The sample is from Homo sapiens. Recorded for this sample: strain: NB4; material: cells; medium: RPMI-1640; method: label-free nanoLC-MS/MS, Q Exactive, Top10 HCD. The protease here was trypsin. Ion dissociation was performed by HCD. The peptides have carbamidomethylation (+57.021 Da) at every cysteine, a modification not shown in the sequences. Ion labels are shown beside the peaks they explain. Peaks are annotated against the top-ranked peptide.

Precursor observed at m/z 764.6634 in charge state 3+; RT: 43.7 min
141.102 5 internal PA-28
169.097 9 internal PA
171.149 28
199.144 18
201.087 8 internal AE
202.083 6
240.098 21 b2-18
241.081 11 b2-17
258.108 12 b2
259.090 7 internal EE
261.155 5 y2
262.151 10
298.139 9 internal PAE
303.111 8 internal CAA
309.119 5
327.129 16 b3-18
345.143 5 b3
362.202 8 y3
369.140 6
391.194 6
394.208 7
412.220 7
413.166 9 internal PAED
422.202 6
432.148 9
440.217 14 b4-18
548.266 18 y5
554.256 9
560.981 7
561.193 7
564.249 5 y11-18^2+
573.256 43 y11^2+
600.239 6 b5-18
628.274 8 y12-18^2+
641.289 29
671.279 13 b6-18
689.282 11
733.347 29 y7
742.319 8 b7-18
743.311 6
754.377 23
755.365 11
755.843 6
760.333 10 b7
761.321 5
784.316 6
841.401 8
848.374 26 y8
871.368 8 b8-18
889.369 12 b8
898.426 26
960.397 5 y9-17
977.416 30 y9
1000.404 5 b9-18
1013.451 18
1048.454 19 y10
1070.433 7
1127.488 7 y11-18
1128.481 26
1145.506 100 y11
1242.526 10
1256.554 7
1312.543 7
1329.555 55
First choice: EQSICAAEEQPAEDGQGETNK at M+1
ID confidence: 90%
Chemical formula: C90H143N27O41S
Explained intensity: 56%
Bond coverage: 12 of 20
Protein match: Translocation protein SEC63 homolog (SEC63, Q9UGP8)
Protein's organism: Homo sapiens
Neutral mass: 2290.968 Da (M+1 peak)
Stretches of unproven order: E1-Q2, I4-A7, E9-Q10, G15-Q16, G17-E18, N20-K21